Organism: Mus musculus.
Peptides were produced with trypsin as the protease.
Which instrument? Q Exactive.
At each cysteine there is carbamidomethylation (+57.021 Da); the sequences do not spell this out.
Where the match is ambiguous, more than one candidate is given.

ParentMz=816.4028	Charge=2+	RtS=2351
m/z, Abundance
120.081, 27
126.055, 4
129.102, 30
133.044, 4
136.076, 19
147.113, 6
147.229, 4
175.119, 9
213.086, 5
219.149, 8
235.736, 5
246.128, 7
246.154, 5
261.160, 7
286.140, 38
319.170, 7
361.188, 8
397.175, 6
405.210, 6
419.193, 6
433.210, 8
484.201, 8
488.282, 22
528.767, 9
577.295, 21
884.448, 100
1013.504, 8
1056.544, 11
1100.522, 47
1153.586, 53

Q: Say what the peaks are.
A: 175.12 (y1), 246.15 (y2), 488.28 (y4), 884.45 (y8), 1100.52 (y10), 286.14 (b3), 433.21 (b4), 213.09 (internal-PD), 261.16 (internal-IF), 397.18 (internal-PSPD), 120.08 (F immonium)

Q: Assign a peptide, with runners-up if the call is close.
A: GDIFVSEPSPDLEAR (99%)

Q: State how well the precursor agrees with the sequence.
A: m/z calculated: 816.3992. Resulting error: +4.4 ppm.

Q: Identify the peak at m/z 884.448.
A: m/z 884.448 is identified as y8, representing the last 8 residues (PSPDLEAR), charge 1+.

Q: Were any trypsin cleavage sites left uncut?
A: There are none.

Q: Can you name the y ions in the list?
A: y1, y2, y4, y8 and y10.